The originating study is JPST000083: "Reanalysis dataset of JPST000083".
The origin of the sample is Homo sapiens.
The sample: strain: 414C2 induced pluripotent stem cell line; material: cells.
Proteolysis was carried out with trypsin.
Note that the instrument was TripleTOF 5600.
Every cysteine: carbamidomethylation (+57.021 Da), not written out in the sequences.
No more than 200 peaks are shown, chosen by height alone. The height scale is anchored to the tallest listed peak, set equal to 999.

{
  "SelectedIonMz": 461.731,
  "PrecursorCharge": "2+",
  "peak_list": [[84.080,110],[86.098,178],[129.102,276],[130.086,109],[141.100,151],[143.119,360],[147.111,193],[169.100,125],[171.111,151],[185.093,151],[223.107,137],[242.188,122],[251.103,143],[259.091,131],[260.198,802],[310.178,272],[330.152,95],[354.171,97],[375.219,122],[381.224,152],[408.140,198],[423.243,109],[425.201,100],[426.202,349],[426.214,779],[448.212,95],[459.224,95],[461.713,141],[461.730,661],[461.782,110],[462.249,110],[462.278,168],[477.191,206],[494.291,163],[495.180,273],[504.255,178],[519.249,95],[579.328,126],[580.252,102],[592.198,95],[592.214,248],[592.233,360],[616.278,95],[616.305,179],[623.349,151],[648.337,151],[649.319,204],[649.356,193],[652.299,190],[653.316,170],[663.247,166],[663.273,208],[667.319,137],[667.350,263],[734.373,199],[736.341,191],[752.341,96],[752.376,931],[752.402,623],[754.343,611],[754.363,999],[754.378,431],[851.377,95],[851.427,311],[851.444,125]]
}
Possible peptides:
1) APSYEDLK (0.99)
Modifications: none; Chemical formula: C41H63N9O15; Monoisotopic mass: 921.4444 Da; Share of listed intensity explained: 38%; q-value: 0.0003; Source protein: Zinc finger protein 462 (ZNF462, Q96JM2); Location: 13-20; Neutral mass: 921.447 Da
Peak labels:
84.08,immonium K-NH3
86.10,immonium L/I
129.10,y1-H2O
130.09,y1-NH3
141.10,a2
147.11,y1
169.10,b2
242.19,y2-H2O
260.20,y2
375.22,y3
408.14,internal YED
426.21,y7 2+
461.73,prec 2+
649.32,y5-H2O
663.27,b6
667.32,y5
736.34,y6-H2O
754.36,y6
851.43,y7